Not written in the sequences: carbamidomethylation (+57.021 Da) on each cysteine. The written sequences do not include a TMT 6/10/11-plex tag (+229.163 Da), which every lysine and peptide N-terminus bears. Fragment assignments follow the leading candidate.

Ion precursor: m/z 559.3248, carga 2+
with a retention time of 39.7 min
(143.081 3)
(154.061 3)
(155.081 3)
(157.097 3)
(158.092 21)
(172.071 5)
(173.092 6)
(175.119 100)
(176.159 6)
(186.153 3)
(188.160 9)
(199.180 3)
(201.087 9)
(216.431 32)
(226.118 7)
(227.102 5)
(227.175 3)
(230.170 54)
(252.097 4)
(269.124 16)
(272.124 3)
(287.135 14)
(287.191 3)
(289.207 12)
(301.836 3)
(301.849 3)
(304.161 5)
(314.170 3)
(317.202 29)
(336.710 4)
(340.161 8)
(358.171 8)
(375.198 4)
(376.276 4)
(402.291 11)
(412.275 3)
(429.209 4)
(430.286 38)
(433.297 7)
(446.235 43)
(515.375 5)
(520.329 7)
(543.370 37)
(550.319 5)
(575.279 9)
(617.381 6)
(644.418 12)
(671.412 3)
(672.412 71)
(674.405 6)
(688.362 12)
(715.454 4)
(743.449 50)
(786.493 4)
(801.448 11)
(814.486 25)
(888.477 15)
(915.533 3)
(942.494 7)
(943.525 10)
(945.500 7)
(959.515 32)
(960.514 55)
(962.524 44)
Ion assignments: 143.081 -> internal AA, 158.092 -> y1-17, 173.092 -> internal EA-28, 175.119 -> y1, 199.180 -> internal LL-28, 201.087 -> internal EA, 227.175 -> internal LL, 230.170 -> whole tag, 272.124 -> internal EAA, 287.135 -> y2-17, 289.207 -> a1, 304.161 -> y2, 314.170 -> internal LEA, 317.202 -> b1, 358.171 -> y3-17, 375.198 -> y3, 402.291 -> a2, 412.275 -> b2-18, 429.209 -> y4-17, 430.286 -> b2, 446.235 -> y4, 515.375 -> a3, 543.370 -> b3, 550.319 -> p-18^2, 575.279 -> y5, 644.418 -> a4, 672.412 -> b4, 688.362 -> y6, 715.454 -> a5, 743.449 -> b5, 786.493 -> a6, 801.448 -> y7, 814.486 -> b6, 915.533 -> a7, 943.525 -> b7
Top hit: SLLEAAER
Match probability: 0.99
Molecular formula: C45[13C]4H85N12[15N]O16
Calculated mass: 1116.6342 Da
Mass error: +0.8 ppm
Share of listed intensity explained: 67%
Cleavages seen: 7 of 7
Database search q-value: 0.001
From protein: Paramyosin (A0A286QYA2)
Protein positions: 613-620
Observed mass: 1116.635 Da
Residues the ladder does not order: none

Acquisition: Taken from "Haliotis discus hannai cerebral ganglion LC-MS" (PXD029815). This one is from Haliotis discus hannai. Experimental condition: run type: fraction series; material: cerebral ganglion; time of day: 00:00 (group D) and 12:00 (group L) mixed in TMT set. Proteolysis: trypsin. MS/MS on LTQ FT, fragmentation by HCD.